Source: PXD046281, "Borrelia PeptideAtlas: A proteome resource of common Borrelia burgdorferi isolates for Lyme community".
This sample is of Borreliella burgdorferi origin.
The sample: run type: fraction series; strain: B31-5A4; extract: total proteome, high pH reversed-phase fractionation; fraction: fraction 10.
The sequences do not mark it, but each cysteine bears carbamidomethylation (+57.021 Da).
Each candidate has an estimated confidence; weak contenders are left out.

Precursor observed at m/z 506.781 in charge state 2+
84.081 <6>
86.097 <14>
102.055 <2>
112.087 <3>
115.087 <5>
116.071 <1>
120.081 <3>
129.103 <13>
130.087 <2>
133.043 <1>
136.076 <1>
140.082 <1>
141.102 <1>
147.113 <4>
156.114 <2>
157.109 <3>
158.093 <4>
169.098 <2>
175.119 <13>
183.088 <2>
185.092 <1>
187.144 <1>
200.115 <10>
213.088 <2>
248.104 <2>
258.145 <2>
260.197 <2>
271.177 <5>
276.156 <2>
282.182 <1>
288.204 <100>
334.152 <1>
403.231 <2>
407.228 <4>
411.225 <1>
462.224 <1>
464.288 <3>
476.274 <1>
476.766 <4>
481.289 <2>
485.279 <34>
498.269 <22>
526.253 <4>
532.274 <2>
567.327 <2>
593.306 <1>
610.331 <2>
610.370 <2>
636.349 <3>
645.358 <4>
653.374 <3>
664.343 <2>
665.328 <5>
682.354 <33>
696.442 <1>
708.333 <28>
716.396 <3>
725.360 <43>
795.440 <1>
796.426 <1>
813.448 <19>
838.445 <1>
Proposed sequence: no peptide assigned
Precursor neutral mass: 1011.547 Da